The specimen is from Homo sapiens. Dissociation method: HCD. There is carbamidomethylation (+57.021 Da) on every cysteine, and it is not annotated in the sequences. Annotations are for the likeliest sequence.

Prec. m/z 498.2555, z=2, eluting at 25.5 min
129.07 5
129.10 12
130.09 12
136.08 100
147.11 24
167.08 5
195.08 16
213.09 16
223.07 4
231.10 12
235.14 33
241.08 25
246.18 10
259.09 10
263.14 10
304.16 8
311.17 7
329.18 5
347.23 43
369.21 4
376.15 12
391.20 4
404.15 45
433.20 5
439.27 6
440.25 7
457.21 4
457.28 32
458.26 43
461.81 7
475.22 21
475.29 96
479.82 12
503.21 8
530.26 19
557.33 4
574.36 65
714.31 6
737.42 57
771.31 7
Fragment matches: 129.10 -> y1-H2O; 130.09 -> y1-NH3; 136.08 -> immonium Y; 147.11 -> y1; 231.10 -> a2; 235.14 -> internal-YV-CO; 241.08 -> b2-H2O; 246.18 -> y2; 259.09 -> b2; 263.14 -> internal-YV; 311.17 -> internal-VQT-H2O; 329.18 -> internal-VQT; 347.23 -> y3; 369.21 -> y6++; 391.20 -> internal-YVQ; 404.15 -> b3-H2O; 457.28 -> y4-H2O; 458.26 -> y4-NH3; 475.29 -> y4; 503.21 -> b4-H2O; 557.33 -> y5-NH3; 574.36 -> y5; 737.42 -> y6
Interpretation: Q(deam)EYVQTVK, 0.99
PTMs: deamidation on Q1; Formula: C44H70N10O16; Theoretical neutral mass: 994.4971 Da; Matched intensity: 81%; Protein: Annexin A1 (ANXA1, P04083); Location: 19-26; Precursor neutral mass: 994.496 Da; Order taken from the database: Q1-E2